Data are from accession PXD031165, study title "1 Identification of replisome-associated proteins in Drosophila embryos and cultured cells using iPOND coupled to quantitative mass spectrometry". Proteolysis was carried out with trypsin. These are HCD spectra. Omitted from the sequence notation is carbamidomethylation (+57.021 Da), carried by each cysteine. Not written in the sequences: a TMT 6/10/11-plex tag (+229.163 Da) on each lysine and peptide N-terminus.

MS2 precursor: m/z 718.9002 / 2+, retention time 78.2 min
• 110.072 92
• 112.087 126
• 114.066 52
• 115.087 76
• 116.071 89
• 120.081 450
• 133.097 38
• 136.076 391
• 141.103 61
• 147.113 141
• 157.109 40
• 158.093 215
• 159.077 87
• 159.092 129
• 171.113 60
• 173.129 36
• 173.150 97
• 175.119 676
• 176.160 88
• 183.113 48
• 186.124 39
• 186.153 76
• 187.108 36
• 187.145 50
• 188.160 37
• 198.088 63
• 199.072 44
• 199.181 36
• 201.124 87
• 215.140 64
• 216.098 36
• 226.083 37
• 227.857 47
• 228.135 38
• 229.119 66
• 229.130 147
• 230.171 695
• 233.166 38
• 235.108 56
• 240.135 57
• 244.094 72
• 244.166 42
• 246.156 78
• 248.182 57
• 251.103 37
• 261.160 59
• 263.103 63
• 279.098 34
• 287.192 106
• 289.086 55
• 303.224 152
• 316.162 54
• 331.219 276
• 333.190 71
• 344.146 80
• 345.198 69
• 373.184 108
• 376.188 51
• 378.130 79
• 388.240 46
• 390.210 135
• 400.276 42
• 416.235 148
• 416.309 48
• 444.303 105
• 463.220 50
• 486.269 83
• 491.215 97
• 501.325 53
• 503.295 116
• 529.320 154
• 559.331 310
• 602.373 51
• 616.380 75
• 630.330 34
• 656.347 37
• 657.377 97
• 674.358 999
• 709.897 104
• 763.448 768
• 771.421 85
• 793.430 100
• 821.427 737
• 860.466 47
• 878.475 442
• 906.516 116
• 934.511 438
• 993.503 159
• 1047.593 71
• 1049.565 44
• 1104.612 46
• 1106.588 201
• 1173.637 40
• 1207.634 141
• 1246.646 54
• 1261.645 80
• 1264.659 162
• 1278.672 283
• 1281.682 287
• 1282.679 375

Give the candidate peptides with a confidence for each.
- TLDDFILGSAR	99%

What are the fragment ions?
175.119 y1+; 246.156 y2+; 333.190 y3+; 390.210 y4+; 503.295 y5+; 616.380 y6+; 763.448 y7+; 878.475 y8+; 993.503 y9+; 1106.588 y10+; 331.219 b1+; 444.303 b2+; 559.331 b3+; 674.358 b4+; 821.427 b5+; 934.511 b6+; 1047.593 b7+; 1104.612 b8+; 157.109 y1-H2O+; 158.093 y1-NH3+; 229.130 y2-NH3+; 316.162 y3-NH3+; 373.184 y4-NH3+; 486.269 y5-NH3+; 860.466 y8-H2O+; 656.347 b4-H2O+; 1173.637 b9-H2O+; 303.224 a1+; 416.309 a2+; 793.430 a5+; 906.516 a6+; 709.897 p-H2O++; 159.077 int SA; 171.113 int LG; 198.088 int GSA-H2O; 201.124 int LD-CO; 216.098 int GSA; 229.119 int LD; 233.166 int FI-CO; 235.108 int DF-CO; 261.160 int FI; 263.103 int DF; 344.146 int LDD; 376.188 int DFI; 378.130 int DDF; 491.215 int LDDF; 112.087 imm. R-NH3; 120.081 imm. F; 230.171 intact tag

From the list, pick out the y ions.
y1, y2, y3, y4, y5, y6, y7, y8, y9 and y10.

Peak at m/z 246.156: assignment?
The peak at m/z 246.156 is the ion y2+, which here means the last 2 residues (AR), charge 1+.